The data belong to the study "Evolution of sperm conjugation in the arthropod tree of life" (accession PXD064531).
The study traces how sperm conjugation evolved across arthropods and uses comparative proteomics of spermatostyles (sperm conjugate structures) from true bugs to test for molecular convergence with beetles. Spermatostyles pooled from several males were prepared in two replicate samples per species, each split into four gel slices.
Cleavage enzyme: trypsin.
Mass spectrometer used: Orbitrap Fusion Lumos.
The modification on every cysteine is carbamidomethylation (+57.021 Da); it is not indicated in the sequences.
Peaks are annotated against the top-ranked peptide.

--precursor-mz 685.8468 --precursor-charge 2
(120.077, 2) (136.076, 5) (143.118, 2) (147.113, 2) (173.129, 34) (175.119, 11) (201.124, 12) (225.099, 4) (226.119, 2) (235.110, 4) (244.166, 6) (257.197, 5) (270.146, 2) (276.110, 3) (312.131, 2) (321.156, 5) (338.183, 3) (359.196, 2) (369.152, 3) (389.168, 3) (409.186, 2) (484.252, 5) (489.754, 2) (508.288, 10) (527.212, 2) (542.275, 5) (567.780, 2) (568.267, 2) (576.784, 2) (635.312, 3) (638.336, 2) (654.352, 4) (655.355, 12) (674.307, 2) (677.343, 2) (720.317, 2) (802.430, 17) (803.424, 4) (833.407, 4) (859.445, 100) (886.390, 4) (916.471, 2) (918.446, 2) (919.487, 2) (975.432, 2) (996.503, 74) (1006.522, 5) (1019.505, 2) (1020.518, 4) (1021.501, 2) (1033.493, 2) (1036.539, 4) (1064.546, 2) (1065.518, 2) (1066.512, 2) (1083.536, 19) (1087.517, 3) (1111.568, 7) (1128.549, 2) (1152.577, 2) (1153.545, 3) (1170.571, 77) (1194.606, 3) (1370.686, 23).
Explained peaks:
- 175.119: y1 +R
- 338.183: y2 +Y
- 508.288: y4 +GL
- 655.355: y5 +F
- 802.430: y6 +F
- 859.445: y7 +G
- 996.503: y8 +H
- 1083.536: y9 +S
- 542.275: y9 2+
- 1170.571: y10 +S
- 201.124: b2 +TV
- 321.156: y2-NH3
- 638.336: y5-NH3
- 1065.518: y9-H2O
- 1066.512: y9-NH3
- 1153.545: y10-NH3
- 576.784: y10-H2O 2+
- 270.146: b3-H2O
- 173.129: a2
- 1370.686: parent
- 225.099: SH internal
- 312.131: SSH internal
- 369.152: SSHG internal
- 409.186: GFFG internal
- 136.076: immonium Y
Candidate sequences:
#1 TVSSHGFFGLYR | 99%
Modifications: none
Formula: C64H91N17O17
Theoretical neutral mass: 1369.6779 Da
Precursor mass error: +0.8 ppm
Matched intensity: 79%
Cleavages seen: 9 of 11
Precursor neutral mass: 1369.679 Da